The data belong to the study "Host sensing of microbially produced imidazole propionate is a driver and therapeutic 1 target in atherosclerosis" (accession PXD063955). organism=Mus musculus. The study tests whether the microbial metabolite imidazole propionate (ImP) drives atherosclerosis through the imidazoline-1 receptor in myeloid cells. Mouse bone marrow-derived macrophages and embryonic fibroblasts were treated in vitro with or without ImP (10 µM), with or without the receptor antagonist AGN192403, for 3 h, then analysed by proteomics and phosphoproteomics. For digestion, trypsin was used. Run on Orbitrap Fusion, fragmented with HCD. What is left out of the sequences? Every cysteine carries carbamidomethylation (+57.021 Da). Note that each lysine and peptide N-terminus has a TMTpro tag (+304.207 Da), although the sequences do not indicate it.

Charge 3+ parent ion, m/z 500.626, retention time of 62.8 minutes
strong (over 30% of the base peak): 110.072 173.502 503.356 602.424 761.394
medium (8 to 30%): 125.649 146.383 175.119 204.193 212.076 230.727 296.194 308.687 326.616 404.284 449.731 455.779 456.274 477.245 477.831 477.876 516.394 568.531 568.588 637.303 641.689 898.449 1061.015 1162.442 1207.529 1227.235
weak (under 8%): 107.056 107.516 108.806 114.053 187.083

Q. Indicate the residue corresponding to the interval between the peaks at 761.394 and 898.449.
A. For a gap of 137.055, the match is histidine (H), with residue mass 137.059.

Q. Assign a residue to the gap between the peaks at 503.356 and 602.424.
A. A residue mass of 99.068, that of valine (V), matches the observed gap of 99.068.

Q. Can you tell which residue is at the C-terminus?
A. Arginine, R.

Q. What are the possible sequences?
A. VVVHGNLTGGSR, 0.99

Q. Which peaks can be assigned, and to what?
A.
m/z 175.119: y1
m/z 477.245: y5
m/z 761.394: y8
m/z 898.449: y9
m/z 449.731: y9(2+)
m/z 404.284: b1
m/z 503.356: b2
m/z 602.424: b3
m/z 455.779: b6(2+)
m/z 110.072: H immonium

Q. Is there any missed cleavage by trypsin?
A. Zero.